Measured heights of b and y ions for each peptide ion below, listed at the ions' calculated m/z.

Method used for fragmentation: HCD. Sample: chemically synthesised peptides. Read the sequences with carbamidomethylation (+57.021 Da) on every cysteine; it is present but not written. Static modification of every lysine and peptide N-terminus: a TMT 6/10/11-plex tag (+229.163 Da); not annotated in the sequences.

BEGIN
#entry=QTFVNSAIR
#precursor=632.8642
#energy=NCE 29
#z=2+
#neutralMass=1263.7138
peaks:
175.119 <999> (y1); 288.203 <40> (y2); 358.229 <639> (b1)
459.276 <240> (b2); 560.315 <150> (y5); 606.345 <220> (b3)
659.383 <180> (y6); 705.413 <370> (b4); 806.452 <250> (y7)
819.456 <170> (b5); 906.488 <190> (b6); 907.500 <809> (y8)
977.525 <689> (b7); 1090.609 <739> (b8)
END

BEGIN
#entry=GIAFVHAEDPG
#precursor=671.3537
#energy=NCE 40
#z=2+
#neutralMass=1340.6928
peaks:
173.092 <310> (y2); 287.192 <60> (b1); 288.119 <40> (y3)
400.276 <150> (b2); 427.758 <270> (b6(2+)); 463.276 <50> (b7(2+))
471.313 <430> (b3); 527.798 <30> (b8(2+)); 585.311 <60> (b9(2+))
618.381 <999> (b4); 717.450 <849> (b5); 854.509 <30> (b6)
END

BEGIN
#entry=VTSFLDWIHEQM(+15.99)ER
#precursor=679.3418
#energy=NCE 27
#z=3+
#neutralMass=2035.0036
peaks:
175.119 <140> (y1); 304.162 <40> (y2); 329.239 <70> (b1)
423.182 <949> (y6(2+)); 451.197 <60> (y3); 479.724 <290> (y7(2+))
517.318 <50> (b3); 572.764 <569> (y8(2+)); 579.255 <190> (y4)
630.277 <70> (y9(2+)); 664.387 <240> (b4); 664.864 <470> (b9(2+))
686.819 <40> (y10(2+)); 708.298 <430> (y5); 729.385 <260> (b10(2+))
777.471 <110> (b5); 793.414 <80> (b11(2+)); 845.357 <819> (y6)
854.393 <60> (y13(2+)); 866.932 <60> (b12(2+)); 892.498 <999> (b6)
931.453 <110> (b13(2+)); 958.441 <100> (y7); 1078.577 <320> (b7)
1191.661 <220> (b8)
END

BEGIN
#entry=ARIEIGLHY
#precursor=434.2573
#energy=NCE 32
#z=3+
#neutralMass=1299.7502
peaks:
182.081 <90> (y1); 229.158 <30> (b2(2+)); 319.140 <100> (y2)
350.221 <90> (b4(2+)); 406.763 <20> (b5(2+)); 435.274 <629> (b6(2+))
489.246 <20> (y4); 491.816 <999> (b7(2+)); 560.345 <90> (b8(2+))
602.330 <20> (y5); 699.435 <20> (b4); 869.541 <270> (b6)
982.625 <110> (b7)
END

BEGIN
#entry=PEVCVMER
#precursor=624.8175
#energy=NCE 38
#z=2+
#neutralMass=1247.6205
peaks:
175.119 <999> (y1); 304.162 <70> (y2); 435.202 <60> (y3)
456.266 <380> (b2); 534.270 <60> (y4); 555.334 <330> (b3)
694.301 <120> (y5); 715.365 <490> (b4); 793.370 <260> (y6)
814.433 <410> (b5); 922.412 <90> (y7); 945.474 <200> (b6)
1074.516 <240> (b7)
END

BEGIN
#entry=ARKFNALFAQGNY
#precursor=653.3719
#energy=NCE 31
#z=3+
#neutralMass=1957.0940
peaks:
182.081 <421> (y1); 296.124 <224> (y2); 301.207 <26> (b1)
353.146 <92> (y3); 481.204 <39> (y4); 573.861 <118> (b6(2+))
630.403 <565> (b7(2+)); 703.937 <815> (b8(2+)); 739.456 <921> (b9(2+))
803.485 <999> (b10(2+)); 831.996 <802> (b11(2+)); 889.017 <684> (b12(2+))
END

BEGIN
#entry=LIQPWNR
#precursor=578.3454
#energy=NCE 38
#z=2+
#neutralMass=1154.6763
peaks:
175.119 <430> (y1); 289.162 <80> (y2); 343.254 <529> (b1)
456.338 <460> (b2); 572.294 <370> (y4); 584.397 <999> (b3)
700.353 <170> (y5); 813.437 <360> (y6); 867.529 <160> (b5)
981.572 <110> (b6)
END

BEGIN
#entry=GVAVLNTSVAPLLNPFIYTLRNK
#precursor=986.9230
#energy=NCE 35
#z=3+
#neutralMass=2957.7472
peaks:
287.192 <147> (b1); 376.276 <491> (y1); 386.260 <279> (b2)
457.297 <622> (b3); 490.319 <65> (y2); 556.366 <852> (b4)
646.420 <65> (y3); 669.450 <622> (b5); 690.914 <491> (y9(2+))
747.935 <262> (y10(2+)); 759.504 <65> (y4); 783.493 <377> (b6)
804.477 <164> (y11(2+)); 860.552 <131> (y5); 884.540 <246> (b7)
909.546 <852> (y13(2+)); 945.064 <295> (y14(2+)); 971.572 <426> (b8)
994.598 <131> (y15(2+)); 1023.615 <279> (y6); 1038.114 <115> (y16(2+))
1070.641 <393> (b9); 1088.638 <82> (y17(2+)); 1136.699 <213> (y7)
1141.678 <868> (b10); 1145.660 <180> (y18(2+)); 1202.202 <115> (y19(2+))
1283.767 <131> (y8); 1351.815 <82> (b12); 1380.820 <999> (y9)
1494.863 <475> (y10); 1607.947 <82> (y11); 1818.084 <295> (y13)
END

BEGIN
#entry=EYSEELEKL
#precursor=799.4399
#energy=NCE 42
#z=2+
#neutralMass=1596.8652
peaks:
359.213 <999> (b1); 489.360 <480> (y2); 495.289 <20> (y6(2+))
522.276 <370> (b2); 609.308 <260> (b3); 618.402 <280> (y3)
731.486 <180> (y4); 733.893 <80> (b8(2+)); 738.351 <400> (b4)
860.529 <110> (y5); 867.393 <689> (b5); 980.477 <230> (b6)
989.572 <60> (y6); 1076.604 <90> (y7); 1109.520 <220> (b7)
1239.667 <70> (y8)
END

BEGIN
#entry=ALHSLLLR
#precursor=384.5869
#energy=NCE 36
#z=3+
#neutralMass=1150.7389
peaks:
175.119 <472> (y1); 276.179 <189> (b3(2+)); 288.203 <135> (y2)
301.207 <985> (b1); 319.695 <108> (b4(2+)); 401.287 <257> (y3)
414.291 <999> (b2); 514.371 <162> (y4); 551.350 <40> (b3)
601.403 <324> (y5); 738.462 <27> (y6)
END

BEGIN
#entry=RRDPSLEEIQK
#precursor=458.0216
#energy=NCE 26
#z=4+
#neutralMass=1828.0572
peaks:
252.671 <50> (y2(2+)); 309.213 <20> (y3(2+)); 329.203 <40> (b3(2+))
361.875 <50> (b7(3+)); 376.276 <380> (y1); 404.889 <410> (b8(3+))
421.246 <20> (b5(2+)); 442.584 <120> (b9(3+)); 477.788 <10> (b6(2+))
485.270 <70> (b10(3+)); 504.334 <460> (y2); 542.309 <90> (b7(2+))
586.840 <10> (y8(2+)); 606.830 <999> (b8(2+)); 617.418 <30> (y3)
657.399 <30> (b3); 663.372 <250> (b9(2+))
END

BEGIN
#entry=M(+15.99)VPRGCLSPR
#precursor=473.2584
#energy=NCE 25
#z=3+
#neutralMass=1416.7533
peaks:
175.119 <30> (y1); 359.204 <10> (y3); 365.218 <20> (b4(2+))
471.751 <10> (y8(2+)); 473.744 <999> (b6(2+)); 476.274 <20> (b2)
521.285 <10> (y9(2+)); 530.286 <10> (b7(2+)); 573.802 <50> (b8(2+))
632.318 <40> (y5); 689.340 <30> (y6)
END

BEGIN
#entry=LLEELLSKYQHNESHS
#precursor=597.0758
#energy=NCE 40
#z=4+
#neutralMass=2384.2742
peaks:
106.050 <20> (y1); 243.109 <180> (y2); 330.141 <80> (y3)
343.254 <230> (b1); 355.646 <30> (y6(2+)); 456.338 <300> (b2)
459.183 <40> (y4); 573.226 <100> (y5); 585.381 <500> (b3)
605.026 <30> (b11(3+)); 643.040 <60> (b12(3+)); 679.836 <60> (y9(2+))
686.054 <30> (b13(3+)); 692.944 <150> (b8(2+)); 710.285 <120> (y6)
714.424 <999> (b4); 715.065 <30> (b14(3+)); 723.352 <110> (y10(2+))
774.476 <110> (b9(2+)); 779.894 <80> (y11(2+)); 827.508 <360> (b5)
838.505 <160> (b10(2+)); 940.592 <50> (b6); 1027.624 <20> (b7)
END